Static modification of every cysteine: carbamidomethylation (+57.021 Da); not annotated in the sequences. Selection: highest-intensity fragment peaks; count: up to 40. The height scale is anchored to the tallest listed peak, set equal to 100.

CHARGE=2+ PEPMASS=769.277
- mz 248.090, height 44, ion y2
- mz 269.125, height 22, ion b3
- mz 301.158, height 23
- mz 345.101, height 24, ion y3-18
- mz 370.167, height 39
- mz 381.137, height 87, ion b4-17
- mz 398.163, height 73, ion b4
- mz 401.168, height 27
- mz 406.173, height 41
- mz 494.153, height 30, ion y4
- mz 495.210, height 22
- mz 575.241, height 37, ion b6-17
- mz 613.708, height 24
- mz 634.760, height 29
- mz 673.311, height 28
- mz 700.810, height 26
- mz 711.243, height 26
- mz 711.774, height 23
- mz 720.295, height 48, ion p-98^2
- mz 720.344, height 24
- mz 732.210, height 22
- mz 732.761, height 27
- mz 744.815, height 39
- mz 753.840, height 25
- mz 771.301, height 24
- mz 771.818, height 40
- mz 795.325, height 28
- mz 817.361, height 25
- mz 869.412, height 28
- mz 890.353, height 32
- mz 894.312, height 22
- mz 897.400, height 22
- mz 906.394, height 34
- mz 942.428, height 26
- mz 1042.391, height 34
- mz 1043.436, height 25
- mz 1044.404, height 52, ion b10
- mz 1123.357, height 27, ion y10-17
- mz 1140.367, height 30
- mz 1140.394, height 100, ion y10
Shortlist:
- GNPEPPVS(ph)GEMDDN 0.50

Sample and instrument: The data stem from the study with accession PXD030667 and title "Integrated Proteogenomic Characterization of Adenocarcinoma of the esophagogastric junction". The analysed material came from Homo sapiens. Protease used: trypsin. Measured on autoflex.